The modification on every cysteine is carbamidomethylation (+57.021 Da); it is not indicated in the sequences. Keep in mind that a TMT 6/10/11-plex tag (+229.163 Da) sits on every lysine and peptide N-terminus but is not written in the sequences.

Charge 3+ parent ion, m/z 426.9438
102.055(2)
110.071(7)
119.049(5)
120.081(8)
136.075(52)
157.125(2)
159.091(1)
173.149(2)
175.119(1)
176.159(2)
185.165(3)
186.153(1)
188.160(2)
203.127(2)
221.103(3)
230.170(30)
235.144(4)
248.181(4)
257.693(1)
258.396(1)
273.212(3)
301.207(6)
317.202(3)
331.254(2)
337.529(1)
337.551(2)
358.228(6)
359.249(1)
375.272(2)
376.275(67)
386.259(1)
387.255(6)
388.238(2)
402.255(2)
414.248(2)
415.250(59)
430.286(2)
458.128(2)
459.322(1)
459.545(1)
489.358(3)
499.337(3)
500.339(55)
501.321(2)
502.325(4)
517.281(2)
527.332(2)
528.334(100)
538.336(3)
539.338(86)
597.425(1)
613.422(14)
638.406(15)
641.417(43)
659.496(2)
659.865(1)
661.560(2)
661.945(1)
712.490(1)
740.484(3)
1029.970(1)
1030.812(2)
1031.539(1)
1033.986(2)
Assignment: AGGLLVYK
How sure: 99%
Alternative assignments: n/a
Modifications: only the fixed ones | Molecular formula: C55[13C]8H105N11[15N]2O14 | Calculated monoisotopic mass: 1277.8113 Da | Share of listed intensity explained: 84% | Bond coverage: 7 of 7 | Source protein: Alpha-N-acetylglucosaminidase (Naglu, O88325) | Position in protein: 592-599 | Taxon: Mus musculus
Explained peaks: b(4) 528.334, y(2) 539.338, y(1) 376.275, b(3) 415.250, a(4) 500.339, Imm-Y 136.075, b(5) 641.417, intact tag 230.170, y(3) 638.406, a(5) 613.422, b(1) 301.207, a(3) 387.255, b(2) 358.228, a(1) 273.212, b(6) 740.484, y(1)-NH3 359.249, a(6) 712.490

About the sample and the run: Sample species: Mus musculus. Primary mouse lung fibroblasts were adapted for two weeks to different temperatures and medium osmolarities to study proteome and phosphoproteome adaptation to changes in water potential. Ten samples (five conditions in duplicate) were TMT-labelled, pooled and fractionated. The sample: material: primary lung fibroblasts; tmt channels: control, hypoosmotic, hyperosmotic, low temperature, high temperature (duplicates) mixed in one run. The sample was digested using trypsin. The spectra come from Q Exactive, and fragmentation was by HCD.